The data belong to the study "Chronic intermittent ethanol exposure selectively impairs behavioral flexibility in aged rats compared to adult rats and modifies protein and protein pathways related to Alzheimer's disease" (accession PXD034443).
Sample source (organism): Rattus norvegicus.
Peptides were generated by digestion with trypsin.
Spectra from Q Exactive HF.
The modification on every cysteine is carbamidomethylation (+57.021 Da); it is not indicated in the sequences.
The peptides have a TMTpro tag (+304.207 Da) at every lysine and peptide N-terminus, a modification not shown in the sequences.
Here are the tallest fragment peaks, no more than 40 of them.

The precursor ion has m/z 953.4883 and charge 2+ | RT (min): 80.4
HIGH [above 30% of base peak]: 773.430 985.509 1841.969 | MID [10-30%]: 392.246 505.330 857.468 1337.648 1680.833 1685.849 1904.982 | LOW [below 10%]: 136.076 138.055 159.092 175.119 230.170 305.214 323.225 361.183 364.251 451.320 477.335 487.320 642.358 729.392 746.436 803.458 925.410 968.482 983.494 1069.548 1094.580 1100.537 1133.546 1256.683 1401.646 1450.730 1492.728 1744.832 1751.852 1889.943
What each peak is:
m/z 985.509: y8+
m/z 773.430: y6+
m/z 505.330: b2+
m/z 1337.648: y12-CH4SO+
m/z 392.246: b1+
m/z 857.468: b6-CH4SO+
m/z 175.119: y1+
m/z 1069.548: b8-CH4SO+
m/z 1401.646: y12+
m/z 477.335: a2+
m/z 305.214: tag ion
m/z 1133.546: b8+
m/z 487.320: b2-H2O+
m/z 159.092: immonium W
m/z 1100.537: y9+
m/z 364.251: a1+
m/z 1450.730: y13-CH4SO+
m/z 968.482: y8-NH3+
m/z 361.183: y3+
Ranking: {"SLPGM(ox)DPDWLIGER": "65%", "SLP(ox)GMDPDWLIGER": "30%"}
Too few site-determining ions to place the modification firmly.
From protein: Endophilin-B2 (Sh3glb2, Q5PPJ9)
Protein positions: 375-388
Protein's organism: Rattus norvegicus